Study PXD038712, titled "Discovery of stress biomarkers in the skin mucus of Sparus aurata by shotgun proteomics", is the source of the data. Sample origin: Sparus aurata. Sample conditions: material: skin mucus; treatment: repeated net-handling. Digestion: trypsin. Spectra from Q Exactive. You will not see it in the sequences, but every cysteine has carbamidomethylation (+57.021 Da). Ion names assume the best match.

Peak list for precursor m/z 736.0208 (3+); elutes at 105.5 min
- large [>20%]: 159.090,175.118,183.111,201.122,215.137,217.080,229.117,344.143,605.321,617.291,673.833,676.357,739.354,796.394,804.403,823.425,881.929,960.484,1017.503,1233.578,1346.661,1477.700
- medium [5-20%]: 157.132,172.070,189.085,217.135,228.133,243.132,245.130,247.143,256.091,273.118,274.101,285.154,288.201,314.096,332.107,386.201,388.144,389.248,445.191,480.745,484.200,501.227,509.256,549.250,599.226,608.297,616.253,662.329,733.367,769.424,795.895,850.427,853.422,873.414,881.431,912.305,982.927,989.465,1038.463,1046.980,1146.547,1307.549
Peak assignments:
internal GN: 172.070
y1: 175.118
internal DT-28: 189.085
a2: 201.122
internal TI: 215.137
internal DT: 217.080
internal LM-28: 217.135
internal NL: 228.133
b2: 229.117
internal LM: 245.130
internal DTG-18: 256.091
internal TGN: 273.118
internal DTG: 274.101
internal GNL: 285.154
y2: 288.201
internal DDT-18: 314.096
internal DDT: 332.107
b3: 344.143
internal TGNL: 386.201
internal DTGN: 388.144
y3: 389.248
b4: 445.191
y8^2: 480.745
b5-18: 484.200
y9^2: 509.256
b6-17: 599.226
y5: 605.321
b6: 616.253
y11^2: 617.291
y12^2: 673.833
y6: 676.357
y13^2: 739.354
y14^2: 795.895
y14^2 iso1: 796.394
y7: 823.425
y16^2: 881.431
y16^2 iso1: 881.929
y8: 960.484
y18^2: 989.465
y9: 1017.503
y19-17^2: 1038.463
y19^2: 1046.980
y10: 1146.547
y11: 1233.578
y12: 1346.661
y13: 1477.700
Candidates:
  LDDTGNLMISEGHFASETIR (firm, 99%)
Molecular formula: C93H148N26O34S
Share of listed intensity explained: 83%
Bond coverage: 17 of 19
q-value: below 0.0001
Protein: Spectrin alpha chain, non-erythrocytic 1 (SPTAN1, A0A671Y1K4)
Residues: 102-121
Neutral mass: 2205.041 Da
Order not shown by the fragments: G5-N6, S16-E17